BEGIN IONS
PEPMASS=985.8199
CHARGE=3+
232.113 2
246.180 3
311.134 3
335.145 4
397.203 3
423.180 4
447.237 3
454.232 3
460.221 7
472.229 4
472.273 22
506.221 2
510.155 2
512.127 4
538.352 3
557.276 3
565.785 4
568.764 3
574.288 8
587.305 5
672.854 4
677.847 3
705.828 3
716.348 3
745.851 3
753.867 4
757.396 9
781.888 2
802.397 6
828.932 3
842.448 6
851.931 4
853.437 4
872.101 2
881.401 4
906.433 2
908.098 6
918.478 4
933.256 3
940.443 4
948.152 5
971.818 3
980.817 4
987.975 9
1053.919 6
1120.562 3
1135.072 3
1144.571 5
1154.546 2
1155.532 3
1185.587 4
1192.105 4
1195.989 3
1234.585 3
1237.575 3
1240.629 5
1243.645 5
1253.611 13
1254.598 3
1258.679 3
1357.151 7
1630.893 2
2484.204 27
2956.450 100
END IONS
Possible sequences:
1. DTLMISRTPEVTC[Carbamidomethyl]VVVDVSHEDPEVK	99%
Formula: C125H207N33O45S2
Calculated mass: 2954.4365 Da
Precursor error: +0.5 ppm
Intensity explained: 33%
Bonds covered: 13 of 25
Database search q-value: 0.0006
Assigned peaks:
y2	246.180
VTC[Carbamidomethyl]V internal	460.221
y4	472.273
y10-H2O 2+	568.764
b5	574.288
y5	587.305
b12 2+	672.854
y6	716.348
b14 2+	802.397
b15 2+	851.931
y16 2+	906.433
b8	918.478
y8	940.443
b20 2+	1120.562
b10	1144.571
y10	1154.546
b11	1243.645
y11	1253.611
b22	2484.204

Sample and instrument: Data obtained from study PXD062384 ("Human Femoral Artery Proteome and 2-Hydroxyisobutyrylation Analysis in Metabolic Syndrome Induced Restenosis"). This sample is of Homo sapiens origin. Enzyme used for proteolysis: trypsin. Spectra from timsTOF Pro. Where isotope peaks gave a fragment's charge, it was converted to its singly charged m/z.